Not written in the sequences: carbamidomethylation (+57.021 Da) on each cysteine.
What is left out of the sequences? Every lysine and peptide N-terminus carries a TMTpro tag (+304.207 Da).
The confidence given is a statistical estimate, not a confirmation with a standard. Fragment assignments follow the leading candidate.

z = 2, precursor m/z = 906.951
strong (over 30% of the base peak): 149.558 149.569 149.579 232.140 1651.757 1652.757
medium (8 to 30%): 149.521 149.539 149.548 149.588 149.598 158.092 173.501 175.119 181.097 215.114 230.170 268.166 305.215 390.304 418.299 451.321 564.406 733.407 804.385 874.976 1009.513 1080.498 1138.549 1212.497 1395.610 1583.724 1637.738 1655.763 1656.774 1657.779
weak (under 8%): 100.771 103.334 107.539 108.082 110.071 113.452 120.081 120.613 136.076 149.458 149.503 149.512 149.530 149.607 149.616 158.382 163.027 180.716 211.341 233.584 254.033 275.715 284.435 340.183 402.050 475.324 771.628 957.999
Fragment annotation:
imm. F: 120.081
y1-NH3: 158.092
y1: 175.119
y2-NH3: 215.114
y2: 232.140
cleaved tag: 305.215
a1: 390.304
b1: 418.299
b2: 475.324
b4: 733.407
y7: 804.385
b6: 1009.513
y9: 1080.498
y12: 1395.610
Top hit: IGEEFEEQTVDGR
Posterior probability: 99%
Modifications: only the fixed ones
Monoisotopic mass: 1811.8862 Da
Explained intensity: 30%
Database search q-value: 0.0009
Protein: Cellular retinoic acid-binding protein 2 (Crabp2, P22935)

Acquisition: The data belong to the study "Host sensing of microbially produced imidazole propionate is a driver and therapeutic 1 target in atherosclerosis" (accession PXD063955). Species of origin: Mus musculus. The digest was prepared with trypsin. For these measurements the instrument was Orbitrap Fusion and fragmentation was done by HCD.